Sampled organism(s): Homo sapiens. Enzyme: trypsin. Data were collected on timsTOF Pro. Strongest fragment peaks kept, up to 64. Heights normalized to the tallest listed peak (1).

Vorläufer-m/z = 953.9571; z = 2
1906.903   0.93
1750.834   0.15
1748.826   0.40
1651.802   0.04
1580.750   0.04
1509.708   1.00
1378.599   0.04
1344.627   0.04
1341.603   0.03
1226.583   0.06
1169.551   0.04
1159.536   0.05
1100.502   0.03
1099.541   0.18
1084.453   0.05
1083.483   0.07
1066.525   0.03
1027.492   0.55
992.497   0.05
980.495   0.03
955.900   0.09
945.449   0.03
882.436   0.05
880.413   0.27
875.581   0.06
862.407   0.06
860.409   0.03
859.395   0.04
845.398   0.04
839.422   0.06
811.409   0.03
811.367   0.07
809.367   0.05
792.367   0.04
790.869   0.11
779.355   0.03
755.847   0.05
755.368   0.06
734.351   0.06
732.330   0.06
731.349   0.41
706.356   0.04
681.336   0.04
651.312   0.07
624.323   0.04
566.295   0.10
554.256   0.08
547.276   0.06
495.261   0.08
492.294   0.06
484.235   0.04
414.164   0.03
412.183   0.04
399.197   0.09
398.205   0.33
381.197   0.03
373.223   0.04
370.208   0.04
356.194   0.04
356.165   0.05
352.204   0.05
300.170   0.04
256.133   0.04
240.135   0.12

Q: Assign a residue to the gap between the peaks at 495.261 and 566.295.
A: The gap equals 71.034 and corresponds to alanine (A), which has a residue mass of 71.037.

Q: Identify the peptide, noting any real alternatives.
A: ASPAAPADGAAPAQPSC[+71.0371]PTR
Match probability: 99%

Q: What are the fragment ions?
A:
373.223,y3+
547.276,y4+
731.349,y6+
859.395,y7+
1027.492,y9+
1169.551,y11+
1226.583,y12+
1341.603,y13+
1509.708,y15+
755.368,y15++
1580.750,y16+
790.869,y16++
1651.802,y17+
1748.826,y18+
256.133,b3+
398.205,b5+
495.261,b6+
566.295,b7+
809.367,b10+
880.413,b11+
356.194,y3-NH3+
862.407,b11-H2O+
1159.536,b14-NH3+
370.208,a5+
945.449,p-NH3++
1906.903,p+
240.135,int. PAA
412.183,int. PADGA

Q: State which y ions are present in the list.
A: y3, y4, y6, y7, y9, y11, y12, y13, y15, y16, y17 and y18.

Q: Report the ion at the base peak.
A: You are looking at y15+ at m/z 1509.708, which corresponds to the last 15 residues (PADGAAPAQPSCPTR), charge 1+.